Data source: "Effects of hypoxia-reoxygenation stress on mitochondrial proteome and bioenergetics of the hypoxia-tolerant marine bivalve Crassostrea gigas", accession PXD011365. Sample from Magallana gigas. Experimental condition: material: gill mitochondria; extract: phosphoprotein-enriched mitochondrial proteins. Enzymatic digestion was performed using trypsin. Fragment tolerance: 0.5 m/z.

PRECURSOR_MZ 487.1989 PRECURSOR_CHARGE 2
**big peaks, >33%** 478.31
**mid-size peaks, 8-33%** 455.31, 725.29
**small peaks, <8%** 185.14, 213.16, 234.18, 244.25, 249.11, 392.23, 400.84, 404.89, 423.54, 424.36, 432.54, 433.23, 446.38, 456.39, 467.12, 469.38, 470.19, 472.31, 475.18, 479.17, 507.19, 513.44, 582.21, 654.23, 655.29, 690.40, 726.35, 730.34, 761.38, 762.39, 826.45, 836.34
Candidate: M[Oxidation]TAM[Oxidation]DSASK, probability 0.90
Modified residues: oxidation on M1 and oxidation on M4; Monoisotopic mass: 972.3892 Da; Precursor mass error: -6.1 ppm; Matched intensity: 64%; Precursor neutral mass: 972.383 Da; Order not shown by the fragments: M1-T2, S6-A7, S8-K9
Annotation:
y2+ 234.18
b2+ 249.11
y4+ 392.23
b4+ 467.12
prec-H2O++ 478.31
y5+ 507.19
b5+ 582.21
y6+ 654.23
y6+ isotope 655.29
y7+ 725.29
y7+ isotope 726.35